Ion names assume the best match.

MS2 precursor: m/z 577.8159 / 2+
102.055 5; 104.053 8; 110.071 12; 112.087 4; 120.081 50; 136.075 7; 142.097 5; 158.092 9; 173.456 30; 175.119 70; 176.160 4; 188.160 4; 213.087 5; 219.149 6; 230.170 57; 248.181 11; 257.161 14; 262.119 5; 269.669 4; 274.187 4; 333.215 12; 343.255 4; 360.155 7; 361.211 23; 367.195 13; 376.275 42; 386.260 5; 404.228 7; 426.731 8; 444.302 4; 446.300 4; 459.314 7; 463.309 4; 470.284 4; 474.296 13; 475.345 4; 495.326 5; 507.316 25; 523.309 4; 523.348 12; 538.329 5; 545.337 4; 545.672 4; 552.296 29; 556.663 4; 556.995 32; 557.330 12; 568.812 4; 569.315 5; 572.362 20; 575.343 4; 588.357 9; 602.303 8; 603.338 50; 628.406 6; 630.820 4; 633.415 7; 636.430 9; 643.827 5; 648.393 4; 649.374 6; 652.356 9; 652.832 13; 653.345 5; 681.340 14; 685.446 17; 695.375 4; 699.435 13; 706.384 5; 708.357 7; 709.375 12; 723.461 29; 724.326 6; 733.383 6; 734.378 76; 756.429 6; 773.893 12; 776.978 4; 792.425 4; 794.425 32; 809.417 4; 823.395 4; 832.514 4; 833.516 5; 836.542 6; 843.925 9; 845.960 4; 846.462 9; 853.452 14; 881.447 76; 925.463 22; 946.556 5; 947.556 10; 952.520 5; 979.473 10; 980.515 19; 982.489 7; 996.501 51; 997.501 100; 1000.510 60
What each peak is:
mz,ion
175.119,y1
274.187,y2
552.296,y4
681.340,y5
794.425,y6
361.211,b1
474.296,b2
603.338,b3
734.378,b4
881.447,b5
980.515,b6
158.092,y1-NH3
257.161,y2-NH3
404.228,y3-NH3
333.215,a1
446.300,a2
575.343,a3
706.384,a4
853.452,a5
952.520,a6
568.812,precursor-H2O(2+)
102.055,imm(E)
104.053,imm(M)
112.087,imm(R-NH3)
120.081,imm(F)
230.170,cleaved tag
569.315,precursor-H2O(2+)+i
Rank 1: [+229.1629]-MIEMFVR
Posterior probability: 0.99
Mods: a TMT 6/10/11-plex tag on the N-terminus; Monoisotopic mass: 1153.6191 Da; Bonds covered: 6 of 6; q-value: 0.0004; Taxon: Homo sapiens; Precursor neutral mass: 1153.617 Da

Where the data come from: The sample was obtained from Homo sapiens. Recorded for this sample: material: sperm from semen; clinical group: normal. Digested with trypsin. Acquisition: HCD on Orbitrap Fusion.